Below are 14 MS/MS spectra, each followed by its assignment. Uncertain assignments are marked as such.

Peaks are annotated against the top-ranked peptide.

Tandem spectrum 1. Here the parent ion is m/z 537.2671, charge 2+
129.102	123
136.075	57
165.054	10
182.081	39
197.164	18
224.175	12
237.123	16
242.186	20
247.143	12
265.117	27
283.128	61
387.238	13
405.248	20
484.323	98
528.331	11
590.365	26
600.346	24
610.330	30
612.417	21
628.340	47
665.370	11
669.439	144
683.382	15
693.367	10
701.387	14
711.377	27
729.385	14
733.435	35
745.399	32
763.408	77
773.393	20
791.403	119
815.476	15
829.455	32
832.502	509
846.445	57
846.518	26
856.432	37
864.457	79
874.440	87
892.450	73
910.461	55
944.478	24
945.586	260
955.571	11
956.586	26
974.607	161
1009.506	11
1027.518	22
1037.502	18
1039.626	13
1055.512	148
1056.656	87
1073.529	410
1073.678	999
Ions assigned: imm. Y = 136.075 | y1 = 182.081 | y2-H2O = 265.117 | y2 = 283.128 | a5 = 600.346 | b5-H2O = 610.330 | b5 = 628.340 | a6 = 763.408 | b6-H2O = 773.393 | b6 = 791.403 | y6 = 829.455 | a7 = 864.457 | b7-H2O = 874.440 | b7 = 892.450 | y7 = 944.478 | precursor = 1073.529
Sequence: EDRKVYTY, 0.90
Mods: none; Elemental formula: C48H72N12O16; Error: +0.7 ppm; Bonds covered: 5 of 7

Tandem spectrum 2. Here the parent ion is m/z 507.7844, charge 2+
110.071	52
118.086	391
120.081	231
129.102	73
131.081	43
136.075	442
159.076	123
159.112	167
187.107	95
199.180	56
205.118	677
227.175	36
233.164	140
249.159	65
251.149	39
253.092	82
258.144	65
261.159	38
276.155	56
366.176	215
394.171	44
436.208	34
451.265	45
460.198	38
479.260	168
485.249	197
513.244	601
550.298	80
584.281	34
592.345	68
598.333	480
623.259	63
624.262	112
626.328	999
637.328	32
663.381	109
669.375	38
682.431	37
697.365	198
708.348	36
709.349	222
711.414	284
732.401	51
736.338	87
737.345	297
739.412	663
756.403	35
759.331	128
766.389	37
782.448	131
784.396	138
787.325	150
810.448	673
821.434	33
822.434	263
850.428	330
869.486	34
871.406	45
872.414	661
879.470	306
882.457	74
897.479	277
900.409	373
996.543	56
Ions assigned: imm. H = 110.071 | y1 = 118.086 | imm. F = 120.081 | internal AS-CO = 131.081 | internal AS = 159.076 | y2-H2O = 187.107 | internal II-CO = 199.180 | y2 = 205.118 | internal II = 227.175 | a2 = 233.164 | internal HI = 251.149 | internal DH = 253.092 | y3-H2O = 258.144 | b2 = 261.159 | y3 = 276.155 | internal LDH = 366.176 | internal LDHI = 479.260 | a4 = 485.249 | b4 = 513.244 | a5 = 598.333 | b5 = 626.328 | a6 = 711.414 | b6 = 739.412 | b7 = 810.448 | a8 = 869.486 | b8-H2O = 879.470 | b8 = 897.479
Sequence: FLDHIIASV, 0.99
Mods: none; Elemental formula: C48H75N11O13; Error: -0.3 ppm; Bonds covered: 6 of 8

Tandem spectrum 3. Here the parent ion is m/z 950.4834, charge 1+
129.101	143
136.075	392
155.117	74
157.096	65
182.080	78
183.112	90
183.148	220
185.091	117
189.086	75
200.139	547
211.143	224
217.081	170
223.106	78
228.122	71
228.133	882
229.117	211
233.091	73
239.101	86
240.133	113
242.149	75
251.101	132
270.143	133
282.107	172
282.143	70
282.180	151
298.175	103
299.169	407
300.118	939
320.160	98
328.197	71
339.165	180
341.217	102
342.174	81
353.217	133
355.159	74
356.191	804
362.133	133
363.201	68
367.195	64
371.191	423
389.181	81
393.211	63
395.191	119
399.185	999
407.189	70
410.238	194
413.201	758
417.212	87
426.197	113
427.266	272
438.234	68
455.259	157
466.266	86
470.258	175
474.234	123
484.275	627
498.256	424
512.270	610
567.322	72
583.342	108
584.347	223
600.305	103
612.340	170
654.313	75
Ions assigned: imm. Y = 136.075 | y1 = 182.080 | a2 = 183.148 | b2 = 211.143 | y2 = 239.101 | b3 = 298.175 | b4-H2O = 395.191 | b4 = 413.201 | a5 = 484.275 | b5 = 512.270
Sequence: LPSDVVTGY, 0.95
Mods: none; Elemental formula: C43H67N9O15; Error: +0.5 ppm; Bonds covered: 6 of 8

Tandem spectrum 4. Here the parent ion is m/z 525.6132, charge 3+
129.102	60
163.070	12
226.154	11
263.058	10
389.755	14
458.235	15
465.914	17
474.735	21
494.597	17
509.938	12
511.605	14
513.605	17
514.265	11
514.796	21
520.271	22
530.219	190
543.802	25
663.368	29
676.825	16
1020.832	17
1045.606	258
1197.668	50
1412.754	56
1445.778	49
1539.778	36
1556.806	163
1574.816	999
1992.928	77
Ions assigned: y2 = 163.070 | y10-NH3^2 = 514.796 | b4 = 530.219 | b11^2 = 663.368 | y10 = 1045.606 | b10 = 1197.668 | b12 = 1412.754 | y13 = 1445.778 | precursor = 1574.816
Sequence: EERDKRLAAKQSSG, 0.90
Mods: none; Elemental formula: C63H111N23O24; Error: +0.3 ppm; Bonds covered: 5 of 13

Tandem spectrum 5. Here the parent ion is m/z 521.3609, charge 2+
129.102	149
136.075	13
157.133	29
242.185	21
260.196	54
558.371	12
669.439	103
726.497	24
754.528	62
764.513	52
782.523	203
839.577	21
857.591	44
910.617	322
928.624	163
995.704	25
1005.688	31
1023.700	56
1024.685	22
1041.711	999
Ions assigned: a2 = 157.133 | y2-H2O = 242.185 | y2 = 260.196 | b6 = 669.439 | a7 = 754.528 | b7-H2O = 764.513 | b7 = 782.523 | y7-H2O = 839.577 | y7 = 857.591 | b8 = 910.617 | precursor = 1041.711
Sequence: ALSRLKLKL, 0.95
Mods: none; Elemental formula: C48H92N14O11; Error: +0.2 ppm; Bonds covered: 4 of 8

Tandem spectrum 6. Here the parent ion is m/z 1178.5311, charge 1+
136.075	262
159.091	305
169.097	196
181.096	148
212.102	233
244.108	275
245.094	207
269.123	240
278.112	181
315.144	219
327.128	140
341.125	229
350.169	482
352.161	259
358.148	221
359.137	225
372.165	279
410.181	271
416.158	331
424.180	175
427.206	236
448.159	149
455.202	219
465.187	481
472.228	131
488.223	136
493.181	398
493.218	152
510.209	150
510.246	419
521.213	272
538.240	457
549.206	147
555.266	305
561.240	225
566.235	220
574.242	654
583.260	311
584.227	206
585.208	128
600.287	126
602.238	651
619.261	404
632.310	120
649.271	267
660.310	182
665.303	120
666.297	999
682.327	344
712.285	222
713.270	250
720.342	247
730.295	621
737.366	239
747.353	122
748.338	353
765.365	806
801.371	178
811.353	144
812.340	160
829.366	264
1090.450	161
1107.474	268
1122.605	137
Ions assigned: imm. Y = 136.075 | imm. W = 159.091 | b2-CH4SO = 181.096 | b2 = 245.094 | internal PNG = 269.123 | y3 = 350.169 | b4-CH4SO = 352.161 | internal NGW = 358.148 | b3 = 359.137 | internal GWQ = 372.165 | b4 = 416.158 | internal PNGW = 455.202 | b5-CH4SO = 538.240 | a5 = 574.242 | internal PNGWQ = 583.260 | b5-H2O = 584.227 | b5-NH3 = 585.208 | b5 = 602.238 | b6-CH4SO = 666.297 | internal PNGWQV = 682.327 | b6-H2O = 712.285 | b6-NH3 = 713.270 | b6 = 730.295 | b7-CH4SO = 765.365 | a7 = 801.371 | b7-H2O = 811.353 | b7-NH3 = 812.340 | b7 = 829.366
Sequence: M[Oxidation]PNGWQVPAY, 0.99
Mods: oxidation on M1; Elemental formula: C54H75N13O15S; Error: +1.0 ppm; Bonds covered: 6 of 9

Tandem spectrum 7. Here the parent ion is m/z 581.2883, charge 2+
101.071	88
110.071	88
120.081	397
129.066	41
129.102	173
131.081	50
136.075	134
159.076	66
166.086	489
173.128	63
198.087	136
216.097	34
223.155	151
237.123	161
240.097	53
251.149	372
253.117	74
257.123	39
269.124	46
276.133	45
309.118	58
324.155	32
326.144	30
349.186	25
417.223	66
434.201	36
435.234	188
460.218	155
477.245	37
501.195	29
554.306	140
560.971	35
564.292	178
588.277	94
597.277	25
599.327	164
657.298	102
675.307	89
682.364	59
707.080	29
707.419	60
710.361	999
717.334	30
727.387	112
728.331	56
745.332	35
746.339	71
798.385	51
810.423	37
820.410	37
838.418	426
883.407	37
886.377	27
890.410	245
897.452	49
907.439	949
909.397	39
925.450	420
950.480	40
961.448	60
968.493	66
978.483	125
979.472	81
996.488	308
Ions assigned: imm. Q = 101.071 | imm. H = 110.071 | imm. F = 120.081 | internal SA-CO = 131.081 | internal SA = 159.076 | y1 = 166.086 | internal QS-H2O = 198.087 | internal QS = 216.097 | a2 = 223.155 | y2 = 237.123 | b2 = 251.149 | internal QQ = 257.123 | internal FQ = 276.133 | y3 = 324.155 | b4-H2O = 417.223 | y4-H2O = 434.201 | b4 = 435.234 | internal PSFQ = 460.218 | b5-H2O = 564.292 | internal PSFQQ = 588.277 | internal PSFQQS = 675.307 | a6 = 682.364 | b6 = 710.361 | a7 = 810.423 | b7-H2O = 820.410 | b7 = 838.418 | a8 = 897.452 | b8-H2O = 907.439 | b8 = 925.450 | a9 = 968.493 | b9-H2O = 978.483 | b9 = 996.488
Sequence: HLPSFQQSAF, 0.99
Mods: none; Elemental formula: C54H76N14O15; Error: +0.5 ppm; Bonds covered: 6 of 9

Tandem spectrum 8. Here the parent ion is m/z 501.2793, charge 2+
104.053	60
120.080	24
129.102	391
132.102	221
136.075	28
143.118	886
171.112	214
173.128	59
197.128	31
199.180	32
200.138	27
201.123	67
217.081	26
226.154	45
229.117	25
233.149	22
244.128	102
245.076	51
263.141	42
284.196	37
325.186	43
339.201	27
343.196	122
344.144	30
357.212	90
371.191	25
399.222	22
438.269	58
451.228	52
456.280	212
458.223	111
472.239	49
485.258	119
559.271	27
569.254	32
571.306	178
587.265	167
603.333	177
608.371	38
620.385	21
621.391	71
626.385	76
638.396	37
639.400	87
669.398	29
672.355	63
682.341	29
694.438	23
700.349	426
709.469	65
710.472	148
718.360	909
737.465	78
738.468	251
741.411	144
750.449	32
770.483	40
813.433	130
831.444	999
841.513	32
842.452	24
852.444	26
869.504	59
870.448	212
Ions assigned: y1 = 132.102 | a2 = 143.118 | b2 = 171.112 | internal DE-CO = 217.081 | internal KD = 244.128 | internal DE = 245.076 | b3 = 284.196 | internal KDV = 343.196 | internal VDE = 344.144 | internal LKD = 357.212 | internal LKDV = 456.280 | internal KDVD = 458.223 | b6-H2O = 608.371 | b6 = 626.385 | y6-H2O = 700.349 | y6 = 718.360 | b7 = 741.411 | y7-H2O = 813.433 | y7 = 831.444 | b8-H2O = 852.444 | b8 = 870.448
Sequence: GLLKDVDEL, 0.70; alternatively GLLDKVDEL, 0.30
The order of two neighbouring residues is in doubt.

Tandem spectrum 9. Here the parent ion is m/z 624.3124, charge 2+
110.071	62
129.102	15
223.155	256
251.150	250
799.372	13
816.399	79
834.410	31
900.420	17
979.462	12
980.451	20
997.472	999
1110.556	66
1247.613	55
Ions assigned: imm. H = 110.071 | a2 = 223.155 | b2 = 251.150 | y6 = 799.372 | y7 = 900.420 | y8-H2O = 979.462 | y8-NH3 = 980.451 | y8 = 997.472 | y9 = 1110.556 | precursor = 1247.613
Sequence: HLPTFRAQDY, 0.90
Mods: none; Elemental formula: C57H82N16O16; Error: +0.6 ppm; Bonds covered: 4 of 9

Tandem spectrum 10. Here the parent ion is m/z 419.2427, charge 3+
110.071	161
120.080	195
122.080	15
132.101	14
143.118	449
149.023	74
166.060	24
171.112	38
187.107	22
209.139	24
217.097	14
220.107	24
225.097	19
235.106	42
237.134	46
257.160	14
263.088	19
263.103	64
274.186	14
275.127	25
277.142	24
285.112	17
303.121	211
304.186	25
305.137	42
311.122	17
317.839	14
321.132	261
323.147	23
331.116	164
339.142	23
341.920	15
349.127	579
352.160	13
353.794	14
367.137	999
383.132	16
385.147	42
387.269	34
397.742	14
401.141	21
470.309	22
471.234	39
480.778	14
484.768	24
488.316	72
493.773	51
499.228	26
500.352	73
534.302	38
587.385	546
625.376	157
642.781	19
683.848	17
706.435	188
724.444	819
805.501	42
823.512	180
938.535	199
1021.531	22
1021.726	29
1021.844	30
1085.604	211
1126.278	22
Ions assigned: imm. H = 110.071 | imm. F = 120.080 | a2 = 143.118 | b2 = 171.112 | internal VH-CO = 209.139 | internal HS = 225.097 | internal FD-CO = 235.106 | internal VH = 237.134 | y2-NH3 = 257.160 | internal FD = 263.103 | y2 = 274.186 | internal DVH = 352.160 | y3 = 387.269 | internal SILR = 470.309 | internal FDVH = 499.228 | y4 = 500.352 | y9-H2O^2 = 534.302 | y5 = 587.385 | y6-H2O = 706.435 | y6 = 724.444 | y7-H2O = 805.501 | y7 = 823.512 | y8 = 938.535 | y9 = 1085.604
Sequence: GLFDVHSILRV, 0.99
Mods: none; Elemental formula: C58H94N16O15; Error: -1.7 ppm; Bonds covered: 8 of 10

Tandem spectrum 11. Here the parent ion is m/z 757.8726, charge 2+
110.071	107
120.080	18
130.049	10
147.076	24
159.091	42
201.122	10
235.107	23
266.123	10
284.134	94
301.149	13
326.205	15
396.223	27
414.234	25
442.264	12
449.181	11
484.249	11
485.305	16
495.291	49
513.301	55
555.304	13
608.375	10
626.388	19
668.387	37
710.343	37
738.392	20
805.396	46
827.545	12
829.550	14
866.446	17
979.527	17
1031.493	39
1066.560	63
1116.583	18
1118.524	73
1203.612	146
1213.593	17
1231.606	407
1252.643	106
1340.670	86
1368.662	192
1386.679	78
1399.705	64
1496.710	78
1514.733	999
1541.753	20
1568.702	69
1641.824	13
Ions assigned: imm. H = 110.071 | imm. F = 120.080 | y1-NH3 = 130.049 | y1 = 147.076 | imm. W = 159.091 | internal SL = 201.122 | a2 = 235.107 | y2-H2O = 266.123 | y2 = 284.134 | b3 = 449.181 | y4 = 484.249 | y6 = 710.343 | b6 = 805.396 | y7 = 866.446 | y8 = 979.527 | b8 = 1031.493 | y9 = 1066.560 | b9 = 1118.524 | a10 = 1203.612 | b10-H2O = 1213.593 | b10 = 1231.606 | y10 = 1252.643 | a11 = 1340.670 | b11 = 1368.662 | y11 = 1399.705 | precursor = 1514.733
Sequence: DFWSLRPESLHQ, 0.99
Mods: none; Elemental formula: C69H99N19O20; Error: -0.5 ppm; Bonds covered: 10 of 11

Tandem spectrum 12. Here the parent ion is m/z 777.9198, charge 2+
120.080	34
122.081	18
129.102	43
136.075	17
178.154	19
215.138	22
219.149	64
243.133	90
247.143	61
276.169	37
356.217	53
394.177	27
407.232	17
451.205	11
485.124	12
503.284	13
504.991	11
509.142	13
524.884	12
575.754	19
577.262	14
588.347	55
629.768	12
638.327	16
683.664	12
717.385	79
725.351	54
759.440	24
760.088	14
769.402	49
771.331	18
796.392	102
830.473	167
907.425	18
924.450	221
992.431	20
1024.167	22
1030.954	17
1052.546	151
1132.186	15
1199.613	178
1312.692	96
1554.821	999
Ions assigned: imm. F = 120.080 | a2 = 215.138 | b2 = 243.133 | internal FK = 276.169 | b3 = 356.217 | b7-NH3^2 = 407.232 | b4 = 503.284 | y6 = 638.327 | y7 = 725.351 | b6 = 759.440 | precursor-NH3^2 = 769.402 | y8 = 796.392 | b7 = 830.473 | y9-NH3 = 907.425 | y9 = 924.450 | y10 = 1052.546 | y11 = 1199.613 | y12 = 1312.692 | precursor = 1554.821
Sequence: LEIFKQASAFSRAS, 0.99
Mods: none; Elemental formula: C70H111N19O21; Error: +3.1 ppm; Bonds covered: 7 of 13

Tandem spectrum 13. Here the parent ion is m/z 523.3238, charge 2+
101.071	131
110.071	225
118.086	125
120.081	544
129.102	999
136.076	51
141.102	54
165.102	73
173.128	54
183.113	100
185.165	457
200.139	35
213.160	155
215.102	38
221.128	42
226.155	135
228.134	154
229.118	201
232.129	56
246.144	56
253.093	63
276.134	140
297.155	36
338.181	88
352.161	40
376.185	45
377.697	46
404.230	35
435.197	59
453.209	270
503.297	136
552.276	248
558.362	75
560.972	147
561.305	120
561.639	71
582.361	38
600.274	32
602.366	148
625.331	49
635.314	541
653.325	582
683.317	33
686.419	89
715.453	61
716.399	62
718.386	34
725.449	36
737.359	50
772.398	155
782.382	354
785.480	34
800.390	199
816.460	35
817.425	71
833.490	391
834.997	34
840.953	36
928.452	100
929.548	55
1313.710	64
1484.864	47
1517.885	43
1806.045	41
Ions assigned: imm. Q = 101.071 | y1 = 118.086 | imm. F = 120.081 | a2 = 185.165 | b2 = 213.160 | y2-NH3 = 215.102 | y2 = 232.129 | internal FQK = 404.230 | internal FQKV = 503.297 | y5 = 558.362 | y6 = 686.419 | b6 = 715.453 | y7-NH3 = 816.460 | y7 = 833.490 | y8-NH3 = 929.548
Sequence: VIFQKVVNV, 0.99
Mods: none; Elemental formula: C50H84N12O12; Error: -0.1 ppm; Bonds covered: 6 of 8

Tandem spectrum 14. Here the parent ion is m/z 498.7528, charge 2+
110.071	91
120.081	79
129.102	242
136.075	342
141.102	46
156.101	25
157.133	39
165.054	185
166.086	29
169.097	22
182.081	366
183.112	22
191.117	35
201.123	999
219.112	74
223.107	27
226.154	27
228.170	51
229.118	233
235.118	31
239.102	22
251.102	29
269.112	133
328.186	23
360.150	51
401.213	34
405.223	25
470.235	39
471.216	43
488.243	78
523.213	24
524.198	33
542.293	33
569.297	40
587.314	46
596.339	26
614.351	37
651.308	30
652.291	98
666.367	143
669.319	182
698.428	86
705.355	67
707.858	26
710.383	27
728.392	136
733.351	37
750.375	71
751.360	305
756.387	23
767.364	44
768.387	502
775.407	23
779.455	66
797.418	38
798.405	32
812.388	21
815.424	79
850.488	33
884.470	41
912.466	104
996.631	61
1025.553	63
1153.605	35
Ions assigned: imm. Y = 136.075 | y1 = 182.081 | a2 = 201.123 | internal VK = 228.170 | b2 = 229.118 | y2-H2O = 251.102 | y2 = 269.112 | b3 = 328.186 | internal GTNS = 360.150 | internal KGTN = 401.213 | y5-H2O = 523.213 | y5-NH3 = 524.198 | b6-H2O = 596.339 | b6 = 614.351 | y6-H2O = 651.308 | y6-NH3 = 652.291 | y6 = 669.319 | b7-H2O = 710.383 | b7 = 728.392 | y7-H2O = 750.375 | y7-NH3 = 751.360 | y7 = 768.387 | b8-H2O = 797.418 | b8-NH3 = 798.405 | b8 = 815.424
Sequence: DIVKGTNSY, 0.99
Mods: none; Elemental formula: C43H69N11O16; Error: -1.3 ppm; Bonds covered: 5 of 8

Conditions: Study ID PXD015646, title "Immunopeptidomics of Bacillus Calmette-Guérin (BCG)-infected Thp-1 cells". Which protease was used? None; the peptides were measured undigested. Instrument used: Orbitrap Fusion Lumos.